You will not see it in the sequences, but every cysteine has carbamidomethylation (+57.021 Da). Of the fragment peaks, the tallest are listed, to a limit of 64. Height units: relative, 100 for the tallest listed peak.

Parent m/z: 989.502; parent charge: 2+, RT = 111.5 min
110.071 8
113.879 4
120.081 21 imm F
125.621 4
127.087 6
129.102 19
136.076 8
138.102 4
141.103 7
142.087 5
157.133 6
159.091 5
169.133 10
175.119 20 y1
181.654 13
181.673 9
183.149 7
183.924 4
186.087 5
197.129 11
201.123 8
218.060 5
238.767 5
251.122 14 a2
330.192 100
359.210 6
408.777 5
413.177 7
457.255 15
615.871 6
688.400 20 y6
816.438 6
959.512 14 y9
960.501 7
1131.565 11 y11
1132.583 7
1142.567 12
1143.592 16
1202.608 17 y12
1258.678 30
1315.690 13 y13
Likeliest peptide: MFVDGLIAGDVGDITLGER (prob. 90%)
Formula: C86H140N22O29S; Calculated monoisotopic mass: 1976.9877 Da; Matched intensity: 26%; Cleavages seen: 6 of 18; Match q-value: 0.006; Source protein: Ribonuclease J (rnj, P9WGZ9); Position in protein: 447-465; Protein's organism: Mycobacterium tuberculosis; Neutral mass: 1976.989 Da; Order not fixed by the main ion series: M1-L6, G9-D10, V11-D13, I14-E18

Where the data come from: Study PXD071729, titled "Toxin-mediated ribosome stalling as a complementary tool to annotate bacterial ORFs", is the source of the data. Sample from Mycobacterium tuberculosis H37Rv. Protein digestion was performed with trypsin. Instrument | Orbitrap Eclipse.